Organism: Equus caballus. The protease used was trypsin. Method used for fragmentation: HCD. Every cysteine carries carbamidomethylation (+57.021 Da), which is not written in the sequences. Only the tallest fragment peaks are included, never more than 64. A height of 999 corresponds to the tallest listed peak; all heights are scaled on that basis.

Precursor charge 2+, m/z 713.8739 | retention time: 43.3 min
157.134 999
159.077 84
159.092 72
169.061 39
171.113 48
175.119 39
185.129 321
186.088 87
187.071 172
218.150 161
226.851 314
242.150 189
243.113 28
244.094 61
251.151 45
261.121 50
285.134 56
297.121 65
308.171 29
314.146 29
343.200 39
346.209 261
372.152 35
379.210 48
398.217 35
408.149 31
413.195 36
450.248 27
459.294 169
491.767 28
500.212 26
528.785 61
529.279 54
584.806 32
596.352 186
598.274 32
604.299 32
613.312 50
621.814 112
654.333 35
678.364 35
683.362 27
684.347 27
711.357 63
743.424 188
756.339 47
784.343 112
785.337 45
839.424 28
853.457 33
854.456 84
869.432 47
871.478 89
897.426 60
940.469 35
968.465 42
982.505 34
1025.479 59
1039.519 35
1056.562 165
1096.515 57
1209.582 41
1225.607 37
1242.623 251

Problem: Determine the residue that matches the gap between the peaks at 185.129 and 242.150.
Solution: The peaks are 57.021 apart, matching glycine (G) with residue mass 57.021.

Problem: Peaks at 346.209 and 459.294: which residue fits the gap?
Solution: The difference is 113.085, which corresponds to leucine or isoleucine (L/I), residue mass 113.084.

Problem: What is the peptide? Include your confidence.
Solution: AIGEGQQFHLGAAK
Confidence: firm

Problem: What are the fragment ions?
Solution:
218.15 y2
346.21 y4
459.29 y5
596.35 y6
743.42 y7
871.48 y8
1056.56 y10
528.79 y10(2+)
1242.62 y12
621.81 y12(2+)
678.36 y13(2+)
185.13 b2
242.15 b3
968.47 b9
854.46 y8-NH3
982.51 y9-NH3
1225.61 y12-NH3
157.13 a2
940.47 a9
159.08 int. GE-CO
169.06 int. GE-H2O
171.11 int. IG
186.09 int. GQ
187.07 int. GE
244.09 int. GEG
251.15 int. HL
285.13 int. FH
308.17 int. HLG
314.15 int. GQQ
372.15 int. GEGQ
379.21 int. HLGA
398.22 int. FHL
413.20 int. QFH

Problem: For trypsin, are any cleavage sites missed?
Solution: Missed sites: 0.

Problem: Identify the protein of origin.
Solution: Fibrinogen gamma chain (FGG, F6W2Y1), residues 426 to 439.

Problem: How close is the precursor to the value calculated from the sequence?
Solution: The calculated m/z is 713.8755, so the error is -2.3 ppm.